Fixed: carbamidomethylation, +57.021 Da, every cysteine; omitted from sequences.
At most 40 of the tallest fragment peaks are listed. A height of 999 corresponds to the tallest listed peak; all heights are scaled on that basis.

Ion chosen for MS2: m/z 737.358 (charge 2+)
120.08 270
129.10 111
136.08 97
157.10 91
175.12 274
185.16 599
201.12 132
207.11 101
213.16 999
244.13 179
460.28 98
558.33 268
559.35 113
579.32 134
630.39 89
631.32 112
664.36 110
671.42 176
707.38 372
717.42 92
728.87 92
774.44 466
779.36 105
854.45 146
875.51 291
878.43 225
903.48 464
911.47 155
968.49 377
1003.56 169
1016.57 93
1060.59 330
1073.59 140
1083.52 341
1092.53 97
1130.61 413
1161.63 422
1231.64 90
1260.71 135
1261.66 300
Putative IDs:
1. VGSFDGGFGAGYLAR (almost certain)
Molecular formula: C67H96N18O20
Share of listed intensity explained: 27%
Bond coverage: 9 of 14
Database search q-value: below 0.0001
Residues the ladder does not order: V1-G2, G9-A10, G11-A14
Ion assignments:
120.08,imm F
129.10,a2
136.08,imm Y
157.10,b2
175.12,y1
244.13,b3
579.32,y5
707.38,y7
854.45,y8
911.47,y9
968.49,y10
1083.52,y11
Likely also present: VLMGGLEGSAVTAIR, charge 2, m/z 737.41; its peaks: b2 213.16, y4 460.28, y6 630.39, y7 717.42, y8 774.44, y9 903.48, y10 1016.57, y11 1073.59, y12 1130.61

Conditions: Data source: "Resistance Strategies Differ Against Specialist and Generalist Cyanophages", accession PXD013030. Sample details: organism: Synechococcus; treatment: cyanophage infection. Enzyme used for proteolysis: trypsin. The peptide ions were fragmented by HCD; the mass spectrometer was Q Exactive.